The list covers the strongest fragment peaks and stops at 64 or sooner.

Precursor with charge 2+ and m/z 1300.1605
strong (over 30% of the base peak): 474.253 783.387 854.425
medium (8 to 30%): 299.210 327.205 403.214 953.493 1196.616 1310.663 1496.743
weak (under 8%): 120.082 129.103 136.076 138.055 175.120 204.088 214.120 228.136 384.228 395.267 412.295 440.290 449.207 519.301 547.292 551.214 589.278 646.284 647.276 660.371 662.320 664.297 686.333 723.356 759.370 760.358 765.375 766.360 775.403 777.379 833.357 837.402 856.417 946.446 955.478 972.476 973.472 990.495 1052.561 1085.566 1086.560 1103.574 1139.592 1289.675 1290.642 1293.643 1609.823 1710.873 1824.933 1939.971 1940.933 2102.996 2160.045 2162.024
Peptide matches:
  IGGVIGYDNTLWNGSVVAPPDAPMR	confident
Mods: none; Formula: C116H179N31O35S; Error: +6.3 ppm; Explained intensity: 85%; Backbone bonds with an ion: 21 of 24; Species: Arabidopsis thaliana; Measured neutral mass: 2598.306 Da; Order not shown by the fragments: I1-G3, P23-M24
Labelled peaks:
| m/z | ion |
|---|---|
| 136.076 | immonium Y |
| 175.120 | y1 |
| 214.120 | GGV internal |
| 228.136 | b3 |
| 299.210 | a4 |
| 327.205 | b4 |
| 403.214 | y3 |
| 412.295 | a5 |
| 440.290 | b5 |
| 449.207 | IGYD internal |
| 474.253 | y4 |
| 589.278 | y5 |
| 660.371 | b7 |
| 686.333 | y6 |
| 765.375 | y7-H2O |
| 766.360 | y7-NH3 |
| 775.403 | b8 |
| 783.387 | y7 |
| 837.402 | y8-NH3 |
| 854.425 | y8 |
| 953.493 | y9 |
| 972.476 | b10-H2O |
| 973.472 | b10-NH3 |
| 990.495 | b10 |
| 1052.561 | y10 |
| 1085.566 | b11-H2O |
| 1086.560 | b11-NH3 |
| 1103.574 | b11 |
| 1139.592 | y11 |
| 1196.616 | y12 |
| 1293.643 | y13-NH3 |
| 1310.663 | y13 |
| 1496.743 | y14 |
| 1609.823 | y15 |
| 1710.873 | y16 |
| 1824.933 | y17 |
| 2102.996 | y19 |
| 2160.045 | y20 |

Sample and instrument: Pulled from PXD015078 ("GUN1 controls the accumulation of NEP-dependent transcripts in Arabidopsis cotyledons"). Biological source: Arabidopsis thaliana. Sample conditions: strain: Col-0; genotype: wild type; material: seedlings (cotyledons); treatment: lincomycin; time: 6 days after sowing; extract: soluble protein fraction. enzyme=trypsin. Acquired on Q Exactive.